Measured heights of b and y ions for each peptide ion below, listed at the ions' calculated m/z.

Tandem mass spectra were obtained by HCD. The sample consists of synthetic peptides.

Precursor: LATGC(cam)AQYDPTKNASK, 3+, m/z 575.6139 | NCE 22
(147.113, 7) y1
(185.128, 376) b2
(234.145, 4) y2
(286.176, 54) b3
(305.182, 1) y3
(343.198, 7) b4
(373.214, 74) y7(2+)
(419.225, 4) y4
(430.727, 9) y8(2+)
(503.228, 7) b5
(512.259, 19) y9(2+)
(547.320, 2) y5
(574.265, 4) b6
(576.288, 363) y10(2+)
(611.807, 55) y11(2+)
(648.367, 1) y6
(691.822, 65) y12(2+)
(702.324, 5) b7
(720.333, 203) y13(2+)
(745.420, 22) y7
(770.857, 999) y14(2+)
(789.865, 2) b15(2+)
(806.375, 238) y15(2+)
(860.447, 5) y8
(865.387, 1) b8
(980.414, 6) b9
(1023.511, 4) y9
(1151.569, 1) y10
(1222.606, 1) y11

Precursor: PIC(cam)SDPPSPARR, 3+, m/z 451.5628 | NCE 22
(175.119, 6) y1
(211.144, 28) b2
(250.159, 2) y4(2+)
(293.675, 2) y5(2+)
(342.201, 11) y6(2+)
(371.175, 23) b3
(390.727, 999) y7(2+)
(458.207, 4) b4
(491.757, 16) y9(2+)
(499.310, 5) y4
(571.772, 147) y10(2+)
(573.234, 286) b5
(586.342, 1) y5
(628.314, 36) y11(2+)
(683.395, 2) y6

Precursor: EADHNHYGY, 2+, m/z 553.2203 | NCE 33
(182.081, 567) y1
(201.087, 71) b2
(239.103, 689) y2
(270.116, 15) y4(2+)
(316.114, 13) b3
(352.641, 357) b6(2+)
(395.667, 250) y6(2+)
(402.166, 287) y3
(434.173, 210) b7(2+)
(453.173, 353) b4
(453.180, 353) y7(2+)
(462.683, 488) b8(2+)
(488.699, 273) y8(2+)
(539.225, 240) y4
(567.216, 386) b5
(653.268, 192) y5
(704.275, 999) b6
(790.327, 145) y6
(867.338, 85) b7
(905.354, 145) y7
(924.359, 71) b8
(976.391, 28) y8

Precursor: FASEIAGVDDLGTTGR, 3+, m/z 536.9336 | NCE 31
(175.119, 140) y1
(219.113, 530) b2
(232.140, 146) y2
(306.145, 125) b3
(333.188, 108) y3
(434.236, 99) y4
(435.187, 241) b4
(491.257, 999) y5
(531.265, 47) y11(2+)
(548.271, 152) b5
(604.341, 234) y6
(619.309, 91) b6
(676.330, 274) b7
(719.368, 163) y7
(834.395, 261) y8
(1005.452, 110) b10
(1061.522, 52) y11